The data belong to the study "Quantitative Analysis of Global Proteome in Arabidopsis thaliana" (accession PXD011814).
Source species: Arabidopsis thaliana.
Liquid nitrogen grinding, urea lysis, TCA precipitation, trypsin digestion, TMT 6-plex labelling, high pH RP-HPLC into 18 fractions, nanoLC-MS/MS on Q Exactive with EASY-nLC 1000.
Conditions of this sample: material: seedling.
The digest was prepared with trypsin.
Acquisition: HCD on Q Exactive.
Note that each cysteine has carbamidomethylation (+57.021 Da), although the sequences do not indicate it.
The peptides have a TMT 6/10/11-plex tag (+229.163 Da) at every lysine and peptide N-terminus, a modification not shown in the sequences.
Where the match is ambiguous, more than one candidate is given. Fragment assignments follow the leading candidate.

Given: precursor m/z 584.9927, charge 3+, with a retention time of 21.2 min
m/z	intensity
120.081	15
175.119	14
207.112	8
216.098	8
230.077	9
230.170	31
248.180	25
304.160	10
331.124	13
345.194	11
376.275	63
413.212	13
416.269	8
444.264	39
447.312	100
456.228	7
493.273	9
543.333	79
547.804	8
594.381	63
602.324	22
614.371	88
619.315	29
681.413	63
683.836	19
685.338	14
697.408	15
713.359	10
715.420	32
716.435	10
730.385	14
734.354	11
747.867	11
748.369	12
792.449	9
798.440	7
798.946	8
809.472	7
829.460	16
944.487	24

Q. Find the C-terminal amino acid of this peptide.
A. K = lysine.

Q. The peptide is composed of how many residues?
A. A total of 12 residues.

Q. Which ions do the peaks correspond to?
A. 376.275: y1, 447.312: y2, 594.381: y3, 681.413: y4, 809.472: y5, 345.194: b1, 444.264: b2, 543.333: b3, 614.371: b4, 715.420: b5, 829.460: b6, 944.487: b7, 792.449: y5-NH3, 697.408: b5-H2O, 416.269: a2, 216.098: TN internal, 230.077: ND internal, 331.124: TND internal, 120.081: immonium F, 230.170: tag ion

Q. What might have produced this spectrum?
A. DVVATNDQSFAK
How sure: 0.90